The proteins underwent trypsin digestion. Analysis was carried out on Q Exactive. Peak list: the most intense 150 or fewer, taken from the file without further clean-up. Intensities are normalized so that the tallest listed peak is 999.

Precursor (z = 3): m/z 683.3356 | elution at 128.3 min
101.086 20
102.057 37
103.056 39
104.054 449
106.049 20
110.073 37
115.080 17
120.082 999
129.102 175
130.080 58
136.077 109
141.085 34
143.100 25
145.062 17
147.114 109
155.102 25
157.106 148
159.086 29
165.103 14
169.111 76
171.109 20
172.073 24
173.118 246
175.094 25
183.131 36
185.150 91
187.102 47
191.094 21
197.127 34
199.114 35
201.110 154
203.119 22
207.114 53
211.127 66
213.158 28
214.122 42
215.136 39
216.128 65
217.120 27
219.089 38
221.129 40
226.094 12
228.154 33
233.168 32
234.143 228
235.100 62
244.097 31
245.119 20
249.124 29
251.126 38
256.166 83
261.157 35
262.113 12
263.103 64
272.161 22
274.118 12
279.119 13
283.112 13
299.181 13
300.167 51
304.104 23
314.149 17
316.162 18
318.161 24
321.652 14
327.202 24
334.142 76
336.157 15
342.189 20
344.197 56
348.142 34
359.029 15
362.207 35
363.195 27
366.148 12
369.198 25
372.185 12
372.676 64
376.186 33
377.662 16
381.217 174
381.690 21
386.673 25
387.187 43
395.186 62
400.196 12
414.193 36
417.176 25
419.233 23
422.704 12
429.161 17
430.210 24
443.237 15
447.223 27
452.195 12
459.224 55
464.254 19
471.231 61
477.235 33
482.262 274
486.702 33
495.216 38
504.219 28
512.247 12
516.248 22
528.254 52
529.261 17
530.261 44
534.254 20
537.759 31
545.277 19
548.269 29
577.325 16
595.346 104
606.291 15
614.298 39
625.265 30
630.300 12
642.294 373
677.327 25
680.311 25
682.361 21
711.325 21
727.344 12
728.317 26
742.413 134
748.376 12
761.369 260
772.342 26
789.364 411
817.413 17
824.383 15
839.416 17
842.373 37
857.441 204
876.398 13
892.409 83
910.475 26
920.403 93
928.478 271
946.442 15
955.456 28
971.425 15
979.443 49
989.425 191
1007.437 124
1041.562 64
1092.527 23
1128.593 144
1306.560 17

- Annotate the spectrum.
  147.11 -> y1, 234.14 -> y2, 381.22 -> y3, 482.26 -> y4, 595.35 -> y5, 742.41 -> y6, 857.44 -> y7, 928.48 -> y8, 1041.56 -> y9, 1128.59 -> y10, 342.19 -> b3, 471.23 -> b4, 528.25 -> b5, 642.29 -> b6, 321.65 -> b6++, 789.36 -> b7, 395.19 -> b7++, 920.40 -> b8, 1007.44 -> b9, 504.22 -> b9++, 129.10 -> y1-H2O, 217.12 -> y2-NH3, 464.25 -> y4-H2O, 363.20 -> y6-NH3++, 910.48 -> y8-H2O, 625.27 -> b6-NH3, 772.34 -> b7-NH3, 386.67 -> b7-NH3++, 452.20 -> b8-NH3++, 989.43 -> b9-H2O, 495.22 -> b9-H2O++, 443.24 -> a4, 614.30 -> a6, 761.37 -> a7, 892.41 -> a8, 979.44 -> a9, 677.33 -> p-H2O+++, 172.07 -> internal GN, 221.13 -> internal TF-CO, 249.12 -> internal TF, 263.10 -> internal DF, 272.16 -> internal SLA, 334.14 -> internal ADF, 336.16 -> internal TFS, 344.20 -> internal FLT-H2O, 362.21 -> internal FLT, 366.15 -> internal FMS, 376.19 -> internal DFL, 387.19 -> internal SLAD, 400.20 -> internal RNE, 447.22 -> internal LADF, 477.24 -> internal DFLT, 104.05 -> M immonium, 120.08 -> F immonium, 529.26 -> b5 13C

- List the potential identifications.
  ARNEGNFMSLADFLTFSK, high, 99%

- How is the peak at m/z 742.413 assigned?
  Ion y6 is the peak at m/z 742.413: the last 6 residues (FLTFSK), charge 1+.

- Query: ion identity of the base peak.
  The m/z 120.082 peak is F immonium, meaning the immonium ion of phenylalanine.